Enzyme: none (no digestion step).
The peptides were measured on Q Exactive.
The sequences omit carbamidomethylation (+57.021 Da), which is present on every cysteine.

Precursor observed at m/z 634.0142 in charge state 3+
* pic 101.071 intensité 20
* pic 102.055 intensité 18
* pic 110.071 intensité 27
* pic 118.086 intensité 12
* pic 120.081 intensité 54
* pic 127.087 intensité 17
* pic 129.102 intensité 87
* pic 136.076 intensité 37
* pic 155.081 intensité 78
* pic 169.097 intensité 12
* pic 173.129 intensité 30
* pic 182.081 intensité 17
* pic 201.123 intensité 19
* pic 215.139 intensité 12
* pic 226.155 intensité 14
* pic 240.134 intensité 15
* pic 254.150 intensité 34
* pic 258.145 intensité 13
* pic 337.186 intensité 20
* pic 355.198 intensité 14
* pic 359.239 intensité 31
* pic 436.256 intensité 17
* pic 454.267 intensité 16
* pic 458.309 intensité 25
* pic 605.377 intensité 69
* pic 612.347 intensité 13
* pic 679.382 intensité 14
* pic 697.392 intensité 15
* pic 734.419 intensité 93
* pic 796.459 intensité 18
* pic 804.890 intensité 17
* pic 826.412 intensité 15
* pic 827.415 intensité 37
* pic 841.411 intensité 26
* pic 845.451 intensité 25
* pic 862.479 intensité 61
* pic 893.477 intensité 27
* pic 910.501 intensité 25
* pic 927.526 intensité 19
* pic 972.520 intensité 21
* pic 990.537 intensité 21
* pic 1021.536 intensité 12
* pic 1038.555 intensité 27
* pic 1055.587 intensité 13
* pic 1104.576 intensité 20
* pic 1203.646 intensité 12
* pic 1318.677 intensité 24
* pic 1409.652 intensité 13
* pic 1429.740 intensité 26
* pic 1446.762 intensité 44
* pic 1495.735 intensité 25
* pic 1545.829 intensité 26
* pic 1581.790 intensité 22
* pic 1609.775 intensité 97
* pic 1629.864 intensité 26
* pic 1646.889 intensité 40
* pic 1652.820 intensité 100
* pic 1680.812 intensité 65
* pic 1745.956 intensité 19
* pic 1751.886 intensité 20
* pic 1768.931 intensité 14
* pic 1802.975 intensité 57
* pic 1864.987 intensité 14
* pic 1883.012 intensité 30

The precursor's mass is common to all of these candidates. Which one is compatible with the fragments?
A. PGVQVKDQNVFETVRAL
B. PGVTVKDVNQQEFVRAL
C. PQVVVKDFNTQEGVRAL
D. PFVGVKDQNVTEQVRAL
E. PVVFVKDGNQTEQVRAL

B; PGVTVKDVNQQEFVRAL.

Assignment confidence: very high
Assigned peaks:
m/z 101.071: Q immonium
m/z 102.055: E immonium
m/z 120.081: F immonium
m/z 127.087: a2
m/z 155.081: b2
m/z 173.129: int VT-CO
m/z 201.123: int VT
m/z 226.155: a3
m/z 240.134: int GVT-H2O
m/z 254.150: b3
m/z 258.145: int GVT
m/z 337.186: b4-H2O
m/z 355.198: b4
m/z 359.239: y3
m/z 436.256: b5-H2O
m/z 454.267: b5
m/z 458.309: y4
m/z 605.377: y5
m/z 679.382: b7-H2O
m/z 697.392: b7
m/z 734.419: y6
m/z 796.459: b8
m/z 845.451: y7-NH3
m/z 862.479: y7
m/z 893.477: b9-NH3
m/z 910.501: b9
m/z 972.520: y8-H2O
m/z 990.537: y8
m/z 1021.536: b10-NH3
m/z 1038.555: b10
m/z 1104.576: y9
m/z 1203.646: y10
m/z 1318.677: y11
m/z 1429.740: y12-NH3
m/z 1446.762: y12
m/z 1545.829: y13
m/z 1629.864: y14-NH3
m/z 1646.889: y14
m/z 1745.956: y15
m/z 1768.931: b16
m/z 1802.975: y16